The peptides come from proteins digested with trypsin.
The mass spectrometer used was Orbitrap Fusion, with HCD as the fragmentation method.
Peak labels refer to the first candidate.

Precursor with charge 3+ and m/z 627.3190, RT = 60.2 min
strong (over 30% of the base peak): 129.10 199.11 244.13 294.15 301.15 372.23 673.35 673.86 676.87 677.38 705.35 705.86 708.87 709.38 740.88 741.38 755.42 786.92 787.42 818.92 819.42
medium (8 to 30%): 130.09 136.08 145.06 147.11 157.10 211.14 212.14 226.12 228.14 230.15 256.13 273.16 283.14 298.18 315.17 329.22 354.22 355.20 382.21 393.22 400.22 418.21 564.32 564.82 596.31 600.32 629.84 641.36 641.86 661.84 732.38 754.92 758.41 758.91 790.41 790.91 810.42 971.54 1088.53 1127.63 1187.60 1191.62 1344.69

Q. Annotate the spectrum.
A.
- y1 +K, 147.11
- y2 +M(ox), 294.15
- y3 +V, 393.22
- y6 +PEL, 732.38
- y10, 1191.62
- y10^2+, 596.31
- y11^2+ +M, 661.84
- y12^2+ +S, 705.35
- y13^2+ +A, 740.88
- y14^2+ +V, 790.41
- y15^2+ +G, 818.92
- b2 +SG, 145.06
- b3 +V, 244.13
- b4 +G, 301.15
- b5 +V, 400.22
- y1-H2O, 129.10
- y1-NH3, 130.09
- y2-CH4SO, 230.15
- y3-CH4SO, 329.22
- y8-CH4SO, 971.54
- y10-CH4SO, 1127.63
- y10-CH4SO^2+, 564.32
- y11-CH4SO^2+, 629.84
- y12-CH4SO^2+, 673.35
- y13-CH4SO^2+, 708.87
- y14-CH4SO^2+, 758.41
- y15-CH4SO^2+, 786.92
- b3-H2O, 226.12
- b4-H2O, 283.14
- b5-H2O, 382.21
- a4, 273.16
- a5, 372.23
- GVA internal, 228.14
- GVAS internal, 315.17
- y10-CH4SO^2+ isotope, 564.82
- y12-CH4SO^2+ isotope, 673.86
- y12^2+ isotope, 705.86
- y13-CH4SO^2+ isotope, 709.38
- y13^2+ isotope, 741.38
- y14-CH4SO^2+ isotope, 758.91
- y15-CH4SO^2+ isotope, 787.42
- y14^2+ isotope, 790.91
- y15^2+ isotope, 819.42

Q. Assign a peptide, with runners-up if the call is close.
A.
#1 SGVGVASMGVM(ox)RPELVM(ox)K (prob. 0.99)